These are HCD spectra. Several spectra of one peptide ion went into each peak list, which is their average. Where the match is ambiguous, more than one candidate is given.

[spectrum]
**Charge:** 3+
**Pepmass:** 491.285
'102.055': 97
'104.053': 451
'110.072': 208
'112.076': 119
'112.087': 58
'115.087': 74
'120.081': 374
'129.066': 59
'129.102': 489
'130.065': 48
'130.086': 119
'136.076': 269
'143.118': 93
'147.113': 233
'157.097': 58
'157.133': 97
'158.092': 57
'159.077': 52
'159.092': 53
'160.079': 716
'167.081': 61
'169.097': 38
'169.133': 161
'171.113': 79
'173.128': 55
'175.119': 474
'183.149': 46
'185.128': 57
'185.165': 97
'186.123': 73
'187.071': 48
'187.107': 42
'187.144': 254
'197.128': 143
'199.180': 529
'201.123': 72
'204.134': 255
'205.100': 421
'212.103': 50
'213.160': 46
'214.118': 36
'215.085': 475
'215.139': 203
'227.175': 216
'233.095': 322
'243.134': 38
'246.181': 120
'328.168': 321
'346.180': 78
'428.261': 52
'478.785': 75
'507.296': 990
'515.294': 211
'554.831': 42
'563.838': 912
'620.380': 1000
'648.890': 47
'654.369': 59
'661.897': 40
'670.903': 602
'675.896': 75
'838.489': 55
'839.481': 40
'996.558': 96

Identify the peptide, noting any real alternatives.
MTLLGTALRPAATR - 99%

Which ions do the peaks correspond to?
620.380 -> y12 2+, 507.296 -> y10 2+, 563.838 -> y11 2+, 670.903 -> y13 2+, 199.180 -> int LL-CO, 215.085 -> b2-H2O, 175.119 -> y1, 104.053 -> Imm-M, 205.100 -> a2, 233.095 -> b2, 328.168 -> b3-H2O, 187.144 -> int TL-CO, 227.175 -> int LL, 515.294 -> y5, 215.139 -> int TL, 197.128 -> int TL-H2O, 157.133 -> int AL-CO, 996.558 -> y10-NH3, 143.118 -> int LG-CO, 171.113 -> int LG, 346.180 -> b3, 478.785 -> y9 2+, 654.369 -> y6-NH3, 112.087 -> Imm-R-NH3, 185.128 -> int AL, 158.092 -> y1-NH3, 838.489 -> y8-NH3, 159.077 -> int GT, 428.261 -> y8 2+, 839.481 -> y8-NH3 isotope, 661.897 -> y13-H2O 2+, 169.097 -> int PA

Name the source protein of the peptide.
Formate-dependent phosphoribosylglycinamide formyltransferase (purT, P33221), residues 1 to 14.

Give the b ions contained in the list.
b2 and b3.

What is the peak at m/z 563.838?
The peak at m/z 563.838 belongs to y11 2+, i.e. the last 11 residues (LGTALRPAATR), charge 2+.

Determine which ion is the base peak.
The peak at m/z 620.380 belongs to y12 2+, i.e. the last 12 residues (LLGTALRPAATR), charge 2+.